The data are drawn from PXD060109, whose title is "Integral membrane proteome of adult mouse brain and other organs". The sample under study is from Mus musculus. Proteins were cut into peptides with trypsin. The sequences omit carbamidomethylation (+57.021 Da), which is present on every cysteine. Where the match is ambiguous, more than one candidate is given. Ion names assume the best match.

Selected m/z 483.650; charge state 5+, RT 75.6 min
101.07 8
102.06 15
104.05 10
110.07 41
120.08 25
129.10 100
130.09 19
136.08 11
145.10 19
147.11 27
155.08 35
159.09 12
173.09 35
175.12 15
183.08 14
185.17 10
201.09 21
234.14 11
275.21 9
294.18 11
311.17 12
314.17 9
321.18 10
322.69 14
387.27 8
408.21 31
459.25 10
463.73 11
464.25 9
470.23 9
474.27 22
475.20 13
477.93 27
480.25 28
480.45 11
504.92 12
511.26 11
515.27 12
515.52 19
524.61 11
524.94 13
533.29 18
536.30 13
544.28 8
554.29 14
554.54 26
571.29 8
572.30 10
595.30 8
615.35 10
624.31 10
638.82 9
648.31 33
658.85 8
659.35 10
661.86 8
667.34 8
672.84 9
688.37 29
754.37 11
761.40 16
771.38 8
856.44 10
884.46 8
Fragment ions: 102.06 [a1], 104.05 [immonium M], 110.07 [immonium H], 120.08 [immonium F], 129.10 [y1-H2O], 130.09 [y1-NH3], 147.11 [y1], 173.09 [a2], 183.08 [b2-H2O], 201.09 [b2], 234.14 [y2], 321.18 [y3], 408.21 [y4], 480.25 [parent-NH3^5+], 480.45 [parent-NH3^5+ iso1], 504.92 [y14^3+], 511.26 [b9-H2O^2+], 536.30 [y5], 554.29 [b15^3+], 595.30 [y11^2+], 624.31 [b6-H2O], 638.82 [y12^2+], 667.34 [y6], 672.84 [b12-H2O^2+], 754.37 [y7], 771.38 [b7-H2O], 884.46 [b8-H2O]
Top candidate: EAGVERFIHVSHLNASMKSSSK 0.99
Modified residues: none | Molecular formula: C103H168N32O33S | Theoretical neutral mass: 2413.2172 Da | Explained intensity: 50% | Cleavages seen: 11 of 21 | Organism: Mus musculus | Precursor neutral mass: 2413.214 Da | Order not shown by the fragments: E1-A2, G3-I8, H9-V10, H12-A15